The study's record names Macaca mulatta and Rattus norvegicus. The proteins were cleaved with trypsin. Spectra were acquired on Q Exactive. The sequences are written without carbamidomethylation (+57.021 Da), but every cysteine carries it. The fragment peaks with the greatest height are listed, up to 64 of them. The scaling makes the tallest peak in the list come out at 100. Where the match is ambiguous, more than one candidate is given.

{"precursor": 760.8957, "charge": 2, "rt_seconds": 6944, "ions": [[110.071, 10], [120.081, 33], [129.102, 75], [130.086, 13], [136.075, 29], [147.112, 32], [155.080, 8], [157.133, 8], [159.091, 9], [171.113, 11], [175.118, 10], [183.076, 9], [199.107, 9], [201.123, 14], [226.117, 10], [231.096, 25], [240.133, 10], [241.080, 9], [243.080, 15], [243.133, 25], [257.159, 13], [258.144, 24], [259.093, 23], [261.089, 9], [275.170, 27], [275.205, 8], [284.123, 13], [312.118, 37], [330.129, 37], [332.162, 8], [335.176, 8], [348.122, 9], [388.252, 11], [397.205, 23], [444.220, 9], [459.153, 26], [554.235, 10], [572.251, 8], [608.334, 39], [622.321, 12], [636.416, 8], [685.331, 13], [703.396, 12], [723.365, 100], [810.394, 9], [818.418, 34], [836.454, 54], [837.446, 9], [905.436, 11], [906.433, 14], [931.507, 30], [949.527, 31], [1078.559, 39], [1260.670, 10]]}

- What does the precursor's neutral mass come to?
  The expression (m/z − 1.00728) × 2 evaluates to 1519.777 Da.

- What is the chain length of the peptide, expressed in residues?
  It contains 13 residues.

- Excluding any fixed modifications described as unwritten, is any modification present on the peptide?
  Yes. What should be reported: deamidation on N8.

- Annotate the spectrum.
  147.11 = y1 +K; 275.17 = y2 +Q; 388.25 = y3 +I; 608.33 = y5 +GY; 723.37 = y6 +N[Deamidated]; 836.45 = y7 +I; 949.53 = y8 +L; 1078.56 = y9 +E; 259.09 = b2 +EE; 330.13 = b3 +A; 572.25 = b5 +LE; 685.33 = b6 +L; 129.10 = y1-H2O; 130.09 = y1-NH3; 257.16 = y2-H2O; 258.14 = y2-NH3; 241.08 = b2-H2O; 312.12 = b3-H2O; 554.24 = b5-H2O; 231.10 = a2; 243.13 = int. LE; 136.08 = imm. Y

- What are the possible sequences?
  EEALELIN[Deamidated]GYIQK - confident